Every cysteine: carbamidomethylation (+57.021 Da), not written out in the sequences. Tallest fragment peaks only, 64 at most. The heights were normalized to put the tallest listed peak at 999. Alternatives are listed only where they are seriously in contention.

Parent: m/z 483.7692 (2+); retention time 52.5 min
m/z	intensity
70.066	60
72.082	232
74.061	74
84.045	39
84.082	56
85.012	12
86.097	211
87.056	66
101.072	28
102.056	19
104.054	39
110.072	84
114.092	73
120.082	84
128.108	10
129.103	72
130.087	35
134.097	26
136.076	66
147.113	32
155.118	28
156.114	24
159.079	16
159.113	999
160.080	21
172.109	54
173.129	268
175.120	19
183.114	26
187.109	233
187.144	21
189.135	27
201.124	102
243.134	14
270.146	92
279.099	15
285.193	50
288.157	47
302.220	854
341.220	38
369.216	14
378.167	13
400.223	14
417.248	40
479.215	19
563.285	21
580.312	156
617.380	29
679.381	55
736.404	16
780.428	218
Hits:
- SVTVYDIR(+14.02) (fairly high, 90%)
Modifications: methylation on R8; Formula: C43H71N11O14; Precursor error: +5.8 ppm; Explained intensity: 80%; Taxon: Kuenenia stuttgartiensis; Stretches of unproven order: S1-V2
Interpreted peaks: y1 = 189.135; y2 = 302.220; y3 = 417.248; y4 = 580.312; y5 = 679.381; y6 = 780.428; b2 = 187.109; b3 = 288.157; y1-NH3 = 172.109; y2-NH3 = 285.193; y3-NH3 = 400.223; y4-NH3 = 563.285; b3-H2O = 270.146; b4-H2O = 369.216; a2 = 159.113; int VT-CO = 173.129; int VT-H2O = 183.114; int VT = 201.124; int YD = 279.099; int VYD = 378.167; int TVYD = 479.215; imm(V) = 72.082; imm(T) = 74.061; imm(L/I) = 86.097; imm(Y) = 136.076

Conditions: The study covers Candidatus Kuenenia stuttgartensis and Candidatus Brocadia sapporoensis. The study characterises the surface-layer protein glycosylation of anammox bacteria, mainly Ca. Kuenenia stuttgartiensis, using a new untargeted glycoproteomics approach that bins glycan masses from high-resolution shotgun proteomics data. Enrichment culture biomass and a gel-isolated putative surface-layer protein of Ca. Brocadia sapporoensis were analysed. Conditions of this sample: material: enrichment culture biomass. Proteolysis: trypsin. Data were collected with HCD fragmentation on Q Exactive.